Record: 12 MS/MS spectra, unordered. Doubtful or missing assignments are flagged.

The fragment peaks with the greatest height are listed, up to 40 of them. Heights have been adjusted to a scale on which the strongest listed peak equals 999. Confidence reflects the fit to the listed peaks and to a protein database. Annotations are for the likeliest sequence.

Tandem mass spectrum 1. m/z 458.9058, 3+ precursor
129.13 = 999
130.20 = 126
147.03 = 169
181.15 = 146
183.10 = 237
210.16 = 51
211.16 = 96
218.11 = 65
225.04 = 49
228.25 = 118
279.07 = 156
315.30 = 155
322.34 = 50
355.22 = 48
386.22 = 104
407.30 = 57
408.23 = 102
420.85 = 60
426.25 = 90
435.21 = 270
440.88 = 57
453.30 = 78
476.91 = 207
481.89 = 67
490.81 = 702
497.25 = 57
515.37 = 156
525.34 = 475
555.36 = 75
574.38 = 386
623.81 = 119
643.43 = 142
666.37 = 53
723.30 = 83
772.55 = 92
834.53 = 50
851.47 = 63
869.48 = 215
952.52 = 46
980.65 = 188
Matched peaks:
- y1 +K, 147.03
- y2 +A, 218.11
- y3 +P, 315.30
- y4 +A, 386.22
- y5 +E, 515.37
- y6 +K, 643.43
- y6^2, 322.34
- y7 +E, 772.55
- y8 +P, 869.48
- y8^2, 435.21
- y10^2 +PT[Phospho], 574.38
- y11^2 +V, 623.81
- b2 +KV, 228.25
- y1-18, 129.13
- y5-18, 497.25
- y8-18, 851.47
- y9-98, 952.52
- y9-98^2, 476.91
- b2-18, 210.16
- b2-17, 211.16
- b4-98, 408.23
- b9-98^2, 481.89
- y10-98^2 or y9^2, 525.34
- prec-18^3, 453.30
Proposed peptide: KVPT[Phospho]PEKEAPAK [99%]
Modifications: phosphorylation on T4

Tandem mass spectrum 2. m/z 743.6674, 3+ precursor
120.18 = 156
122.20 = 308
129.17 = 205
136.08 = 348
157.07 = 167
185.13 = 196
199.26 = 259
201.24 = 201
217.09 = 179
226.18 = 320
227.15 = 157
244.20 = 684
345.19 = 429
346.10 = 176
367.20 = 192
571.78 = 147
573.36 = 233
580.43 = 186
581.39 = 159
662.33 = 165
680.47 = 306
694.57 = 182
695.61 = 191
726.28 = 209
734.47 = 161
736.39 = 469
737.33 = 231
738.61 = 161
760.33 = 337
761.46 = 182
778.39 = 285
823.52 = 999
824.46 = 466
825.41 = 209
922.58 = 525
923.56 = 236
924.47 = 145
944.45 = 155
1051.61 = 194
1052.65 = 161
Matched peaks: nothing assigned
Proposed peptide: no reliable match

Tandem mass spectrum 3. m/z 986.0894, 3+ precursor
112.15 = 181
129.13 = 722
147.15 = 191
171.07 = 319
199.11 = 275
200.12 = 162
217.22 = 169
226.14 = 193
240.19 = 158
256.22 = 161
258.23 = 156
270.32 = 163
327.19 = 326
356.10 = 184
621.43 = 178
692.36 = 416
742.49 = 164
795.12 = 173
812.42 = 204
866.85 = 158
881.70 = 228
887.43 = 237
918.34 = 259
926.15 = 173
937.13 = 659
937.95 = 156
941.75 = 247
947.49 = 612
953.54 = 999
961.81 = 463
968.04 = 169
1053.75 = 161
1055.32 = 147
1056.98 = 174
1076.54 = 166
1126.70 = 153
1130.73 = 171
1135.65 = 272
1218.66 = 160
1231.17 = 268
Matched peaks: nothing assigned
Proposed peptide: none found

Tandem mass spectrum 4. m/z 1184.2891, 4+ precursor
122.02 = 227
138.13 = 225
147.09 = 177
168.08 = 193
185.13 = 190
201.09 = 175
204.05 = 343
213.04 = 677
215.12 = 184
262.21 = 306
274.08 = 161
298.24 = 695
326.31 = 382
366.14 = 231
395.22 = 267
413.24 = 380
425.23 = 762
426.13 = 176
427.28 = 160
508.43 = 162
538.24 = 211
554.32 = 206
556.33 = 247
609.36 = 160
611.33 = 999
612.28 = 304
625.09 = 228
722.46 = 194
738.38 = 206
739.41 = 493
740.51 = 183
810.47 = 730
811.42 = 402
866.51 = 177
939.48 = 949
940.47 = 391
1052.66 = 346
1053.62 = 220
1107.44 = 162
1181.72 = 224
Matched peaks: nothing assigned
Proposed peptide: none found

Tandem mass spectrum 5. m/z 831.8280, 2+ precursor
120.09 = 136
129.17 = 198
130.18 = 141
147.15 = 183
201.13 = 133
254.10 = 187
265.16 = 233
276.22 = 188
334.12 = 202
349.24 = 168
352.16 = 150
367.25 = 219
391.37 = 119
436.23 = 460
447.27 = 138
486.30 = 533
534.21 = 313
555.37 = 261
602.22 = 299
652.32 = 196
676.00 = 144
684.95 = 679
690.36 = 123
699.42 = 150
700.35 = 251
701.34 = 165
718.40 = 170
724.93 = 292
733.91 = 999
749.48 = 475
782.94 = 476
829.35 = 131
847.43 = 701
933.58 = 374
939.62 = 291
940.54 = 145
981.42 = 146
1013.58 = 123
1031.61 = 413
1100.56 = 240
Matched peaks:
- y1 +K, 147.15
- y2 +E, 276.22
- y4 +PL, 486.30
- y7 +PPS[Phospho], 847.43
- y9 +PS, 1031.61
- b2 +S[Phospho]P, 265.16
- b3 +S, 352.16
- y1-18, 129.17
- y5-98, 555.37
- y6-98, 652.32
- y7-98, 749.48
- y7-18, 829.35
- y9-98, 933.58
- y9-18, 1013.58
- y10-98, 1100.56
- y13-98^2, 699.42
- b3-98, 254.10
- b3-18, 334.12
- b4-98, 367.25
- b4-18, 447.27
- b5-98, 534.21
- b7-98, 718.40
- prec-98^2, 782.94
Proposed peptide: S[Phospho]PSLS[Phospho]PSPPS[Phospho]PLEK [90%] / SPS[Phospho]LS[Phospho]PSPPS[Phospho]PLEK [5%]
These differ only in where the modification sits.
Modifications: phosphorylation on S1, phosphorylation on S5 and phosphorylation on S10

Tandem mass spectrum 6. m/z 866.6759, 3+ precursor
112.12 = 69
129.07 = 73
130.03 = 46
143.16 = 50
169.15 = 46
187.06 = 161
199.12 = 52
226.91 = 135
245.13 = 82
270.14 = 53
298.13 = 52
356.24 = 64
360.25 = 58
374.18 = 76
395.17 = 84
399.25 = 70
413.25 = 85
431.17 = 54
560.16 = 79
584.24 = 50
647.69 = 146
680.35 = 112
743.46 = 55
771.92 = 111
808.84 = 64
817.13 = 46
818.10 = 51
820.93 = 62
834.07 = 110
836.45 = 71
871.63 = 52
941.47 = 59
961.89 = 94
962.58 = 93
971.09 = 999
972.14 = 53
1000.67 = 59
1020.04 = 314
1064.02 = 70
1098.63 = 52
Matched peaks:
- y3 +QGR, 360.25
- y9, 1098.63
- y14^2, 820.93
- y18^2, 1020.04
- y18^3, 680.35
- b2 +ED, 245.13
- b3 +E, 374.18
- b4 +G, 431.17
- b5 +E, 560.16
- y8-98, 871.63
- y9-98, 1000.67
- y13-98^2, 743.46
- y14-98^2, 771.92
- y15-98^2, 836.45
- y17-18^2, 962.58
- y20-98^2, 1064.02
- b2-18, 226.91
- b3-18, 356.24
- b4-18, 413.25
- y18-98^2 or y17^2, 971.09
- prec-98^3, 834.07
Proposed peptide: EDEGEPGDEGQLEDEGS[Phospho]QEKQGR [99%]
Modifications: phosphorylation on S17

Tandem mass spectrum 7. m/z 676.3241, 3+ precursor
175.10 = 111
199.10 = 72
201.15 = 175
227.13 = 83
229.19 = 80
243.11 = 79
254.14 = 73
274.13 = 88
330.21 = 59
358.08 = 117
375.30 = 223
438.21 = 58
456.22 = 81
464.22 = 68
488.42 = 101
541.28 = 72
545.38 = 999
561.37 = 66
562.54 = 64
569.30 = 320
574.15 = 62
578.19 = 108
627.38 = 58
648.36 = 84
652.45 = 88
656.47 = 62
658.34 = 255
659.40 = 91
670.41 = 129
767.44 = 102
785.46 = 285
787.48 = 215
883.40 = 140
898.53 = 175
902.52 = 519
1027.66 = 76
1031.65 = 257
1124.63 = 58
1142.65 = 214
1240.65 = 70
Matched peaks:
- y1 +R, 175.10
- y2 +V, 274.13
- y3 +T, 375.30
- y4 +L, 488.42
- y5 +G, 545.38
- y7 +IE, 787.48
- y8 +D, 902.52
- y9 +E, 1031.65
- b8, 883.40
- b11 +LED, 1240.65
- y6-18, 656.47
- b3-98, 254.14
- b5-98, 456.22
- b6-98, 569.30
- b8-98, 785.46
- b9-98, 898.53
- b10-98, 1027.66
- b11-98, 1142.65
Proposed peptide: AS[Phospho]LSDLTDLEDIEGLTVR [50%] / ASLS[Phospho]DLTDLEDIEGLTVR [40%] / ASLSDLT[Phospho]DLEDIEGLTVR [10%]
These differ only in where the modification sits.

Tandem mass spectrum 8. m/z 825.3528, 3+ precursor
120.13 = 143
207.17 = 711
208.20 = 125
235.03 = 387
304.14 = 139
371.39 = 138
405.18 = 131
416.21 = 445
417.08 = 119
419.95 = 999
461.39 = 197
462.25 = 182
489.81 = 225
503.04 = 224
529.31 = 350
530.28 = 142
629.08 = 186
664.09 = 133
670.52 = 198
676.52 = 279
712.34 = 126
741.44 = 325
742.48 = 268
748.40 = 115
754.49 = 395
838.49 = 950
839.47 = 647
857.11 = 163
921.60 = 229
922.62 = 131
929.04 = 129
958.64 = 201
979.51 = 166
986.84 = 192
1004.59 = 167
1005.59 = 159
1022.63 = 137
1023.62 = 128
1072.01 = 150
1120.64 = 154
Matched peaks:
- y4, 416.21
- y5 +I, 529.31
- y7 +PD, 741.44
- y7^2, 371.39
- y8 +P, 838.49
- y8^2, 419.95
- y15^2, 857.11
- y18^2 +GSD, 986.84
- b2 +SF, 235.03
- b4 +S[Phospho]T, 503.04
- y9-98^2, 461.39
- y10-98, 1022.63
- b3-98, 304.14
- b4-98, 405.18
- a2, 207.17
- y20^2 or y10, 1120.64
- imm(F), 120.13
- y4 13C, 417.08
- y5 13C, 530.28
- y8 13C, 839.47
Proposed peptide: SFS[Phospho]TGSDLGHWVTT[Phospho]PPDIPGSR [50%] / SFSTGS[Phospho]DLGHWVTT[Phospho]PPDIPGSR [20%] / SFST[Phospho]GSDLGHWVTT[Phospho]PPDIPGSR [15%] / S[Phospho]FSTGSDLGHWVTT[Phospho]PPDIPGSR [5%]
These differ only in where the modification sits.

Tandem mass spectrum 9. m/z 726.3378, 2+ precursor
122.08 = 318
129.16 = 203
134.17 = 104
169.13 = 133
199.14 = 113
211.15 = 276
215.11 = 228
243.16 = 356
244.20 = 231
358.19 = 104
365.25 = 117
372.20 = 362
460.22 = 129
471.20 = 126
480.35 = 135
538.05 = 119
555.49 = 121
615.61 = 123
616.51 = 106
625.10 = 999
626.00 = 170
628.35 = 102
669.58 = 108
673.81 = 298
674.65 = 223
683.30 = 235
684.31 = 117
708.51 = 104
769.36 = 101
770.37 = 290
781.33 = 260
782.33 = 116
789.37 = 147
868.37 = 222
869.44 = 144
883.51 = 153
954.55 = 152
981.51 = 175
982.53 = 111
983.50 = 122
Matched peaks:
- y6, 684.31
- y7 +P, 781.33
- y8 +S, 868.37
- y9 +L, 981.51
- b2 +IE, 243.16
- b3 +E, 372.20
- b4 +V, 471.20
- b9, 954.55
- y1-18, 129.16
- y7-98, 683.30
- y8-98, 770.37
- y9-98, 883.51
- a2, 215.11
- y7 13C, 782.33
- y8 13C, 869.44
Proposed peptide: IEEVLSPEGS[Phospho]PSK [50%] / IEEVLSPEGSPS[Phospho]K [45%]
These differ only in where the modification sits.

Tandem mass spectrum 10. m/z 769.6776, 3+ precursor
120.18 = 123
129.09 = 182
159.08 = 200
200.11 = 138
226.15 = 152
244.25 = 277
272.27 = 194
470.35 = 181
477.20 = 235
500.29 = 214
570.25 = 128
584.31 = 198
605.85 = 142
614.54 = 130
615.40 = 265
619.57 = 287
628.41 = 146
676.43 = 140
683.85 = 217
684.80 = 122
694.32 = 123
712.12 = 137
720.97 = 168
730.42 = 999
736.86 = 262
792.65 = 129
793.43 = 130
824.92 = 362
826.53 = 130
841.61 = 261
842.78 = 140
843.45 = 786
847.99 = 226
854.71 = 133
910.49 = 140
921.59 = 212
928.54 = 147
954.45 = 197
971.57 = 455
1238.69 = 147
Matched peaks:
- y2 +PR, 272.27
- y4 +NN, 500.29
- y5 +D, 615.40
- y6 +D, 730.42
- y7 +I, 843.45
- y8 +Q, 971.57
- b7, 841.61
- b8 +S, 928.54
- y7-17, 826.53
- y8-17, 954.45
- b6-18, 676.43
- b8-18, 910.49
- b11-98^2, 584.31
- b12-98, 1238.69
- b13-98^2, 683.85
- y18^3 or b6, 694.32
- imm(F), 120.18
- b7 13C, 842.78
Proposed peptide: NLHQSNFSLS[Phospho]GAQIDDNNPR [70%] / NLHQSNFS[Phospho]LSGAQIDDNNPR [25%]
These differ only in where the modification sits.

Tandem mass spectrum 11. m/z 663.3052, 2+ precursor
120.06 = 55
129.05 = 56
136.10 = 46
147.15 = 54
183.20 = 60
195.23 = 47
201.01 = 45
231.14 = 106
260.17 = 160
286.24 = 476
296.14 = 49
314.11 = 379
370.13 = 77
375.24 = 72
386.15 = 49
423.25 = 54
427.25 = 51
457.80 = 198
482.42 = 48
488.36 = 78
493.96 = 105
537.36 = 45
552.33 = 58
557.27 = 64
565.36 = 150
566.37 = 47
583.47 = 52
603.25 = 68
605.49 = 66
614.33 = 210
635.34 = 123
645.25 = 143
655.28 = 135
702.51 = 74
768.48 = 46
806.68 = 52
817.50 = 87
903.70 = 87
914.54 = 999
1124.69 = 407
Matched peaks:
- y1 +K, 147.15
- y2 +L, 260.17
- y3 +D, 375.24
- y4 +L, 488.36
- y5 +D, 603.25
- y6 +V, 702.51
- y7 +D, 817.50
- y8 +P, 914.54
- y8^2, 457.80
- y1-18, 129.05
- b2-98, 201.01
- b3-98, 314.11
- prec-98^2, 614.33
- prec-17^2, 655.28
Proposed peptide: MS[Phospho]LPDVDLDLK [99%]
Modifications: phosphorylation on S2

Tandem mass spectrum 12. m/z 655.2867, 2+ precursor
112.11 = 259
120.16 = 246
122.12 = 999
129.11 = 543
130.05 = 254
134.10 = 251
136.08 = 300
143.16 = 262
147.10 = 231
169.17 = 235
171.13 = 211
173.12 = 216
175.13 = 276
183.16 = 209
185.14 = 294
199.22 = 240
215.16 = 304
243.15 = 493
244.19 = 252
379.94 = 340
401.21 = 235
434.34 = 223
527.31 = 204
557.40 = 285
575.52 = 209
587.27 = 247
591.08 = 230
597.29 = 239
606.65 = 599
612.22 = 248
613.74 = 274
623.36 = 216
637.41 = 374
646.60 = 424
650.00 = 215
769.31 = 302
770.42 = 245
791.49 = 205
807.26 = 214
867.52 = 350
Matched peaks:
- y1 +R, 175.13
- y3 +PE, 401.21
- y7, 867.52
- y7^2, 434.34
- b2 +LE, 243.15
- y5-98, 557.40
- y7-98, 769.31
- b6-18, 637.41
- a2, 215.16
- prec-98^2, 606.65
- prec-18^2, 646.60
Proposed peptide: LEISPDSS[Phospho]PER [80%] / LEISPDS[Phospho]SPER [15%]
These differ only in where the modification sits.

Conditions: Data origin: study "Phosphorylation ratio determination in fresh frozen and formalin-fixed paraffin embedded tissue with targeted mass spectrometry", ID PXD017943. The sample was obtained from Homo sapiens. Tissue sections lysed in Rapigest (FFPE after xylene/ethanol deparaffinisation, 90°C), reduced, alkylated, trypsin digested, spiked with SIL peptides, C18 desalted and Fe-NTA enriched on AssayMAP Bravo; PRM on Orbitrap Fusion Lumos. Spectra from Orbitrap Fusion Lumos. Expect fragment mass errors of up to 0.5 m/z.